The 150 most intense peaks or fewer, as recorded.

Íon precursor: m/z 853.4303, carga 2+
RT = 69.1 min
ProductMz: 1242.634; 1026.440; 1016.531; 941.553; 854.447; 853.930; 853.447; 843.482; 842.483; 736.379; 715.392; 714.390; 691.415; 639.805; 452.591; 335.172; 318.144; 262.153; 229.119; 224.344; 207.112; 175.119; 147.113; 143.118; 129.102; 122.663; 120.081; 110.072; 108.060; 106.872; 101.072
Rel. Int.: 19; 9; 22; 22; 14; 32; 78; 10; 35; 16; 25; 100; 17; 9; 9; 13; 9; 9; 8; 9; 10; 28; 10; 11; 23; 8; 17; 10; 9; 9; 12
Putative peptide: FSTQDGEVKPQQVSR [99%]
Mods: none
Molecular formula: C72H116N22O26
Precursor mass error: +1.7 ppm
Matched intensity: 52%
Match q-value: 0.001
Neutral mass: 1704.846 Da
Assigned peaks: 175.119 is y1 | 262.153 is y2 | 714.390 is y6 | 842.483 is y7 | 941.553 is y8 | 1242.634 is y11 | 736.379 is y13++ | 318.144 is b3-H2O | 207.112 is a2 | 229.119 is internal EV | 101.072 is imm Q | 120.081 is imm F | 715.392 is y6 M+1 | 843.482 is y7 M+1

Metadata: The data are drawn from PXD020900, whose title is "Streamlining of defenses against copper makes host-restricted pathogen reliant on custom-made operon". Taxonomy: Bordetella bronchiseptica. Sample conditions: material: cells; medium: Stainer-Scholte medium. Enzyme: trypsin. MS/MS acquired on Q Exactive.